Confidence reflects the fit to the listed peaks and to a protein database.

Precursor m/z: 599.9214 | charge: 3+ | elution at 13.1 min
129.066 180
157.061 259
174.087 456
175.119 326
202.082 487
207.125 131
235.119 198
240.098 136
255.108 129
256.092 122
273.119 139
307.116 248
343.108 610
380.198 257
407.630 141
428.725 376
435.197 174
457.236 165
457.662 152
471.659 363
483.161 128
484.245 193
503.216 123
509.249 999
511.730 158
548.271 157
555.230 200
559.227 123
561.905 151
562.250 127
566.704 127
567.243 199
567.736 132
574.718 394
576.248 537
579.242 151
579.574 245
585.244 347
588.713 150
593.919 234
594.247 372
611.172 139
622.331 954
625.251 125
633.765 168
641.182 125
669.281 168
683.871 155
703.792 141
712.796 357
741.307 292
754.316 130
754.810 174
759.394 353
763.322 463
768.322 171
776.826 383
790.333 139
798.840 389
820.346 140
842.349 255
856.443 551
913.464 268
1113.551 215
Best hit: NSATSADEQPHIGNYR with a calcium ion in place of two protons (+37.947 Da) (unlocalised)
ID confidence: high, 90%
Runners-up: -
Source protein: Serine/threonine-protein kinase MARK2 (MARK2, Q7KZI7)
Residues: 39-54
Protein's organism: Homo sapiens
Observed mass: 1796.742 Da
Assigned peaks:
175.119,y1
509.249,y4
622.331,y5
759.394,y6
380.198,y6^2
856.443,y7
428.725,y7^2
1113.551,y9
633.765,y10^2
669.281,y11^2
712.796,y12^2
763.322,y13^2
798.840,y14^2
842.349,y15^2
561.905,y15^3
202.082,b2
273.119,b3
588.713,b11^2
435.197,y3-NH3
484.245,y8-NH3^2
548.271,y9-H2O^2
625.251,y10-NH3^2
703.792,y12-H2O^2
754.316,y13-H2O^2
754.810,y13-NH3^2
790.333,y14-NH3^2
255.108,b3-H2O
256.092,b3-NH3
174.087,a2
593.919,prec-H2O^3
594.247,prec-NH3^3
207.125,int(PH-CO)
235.119,int(PH)

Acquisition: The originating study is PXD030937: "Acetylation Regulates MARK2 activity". The sample analysed here came from Homo sapiens. Sample details: strain: 293A; material: immunopurified MARK2 gel band from transfected cells; genotype: MARK2-K82R (kinase inactive) overexpression. Proteins were cut into peptides with trypsin. Instrument = Q Exactive HF; fragmentation = HCD.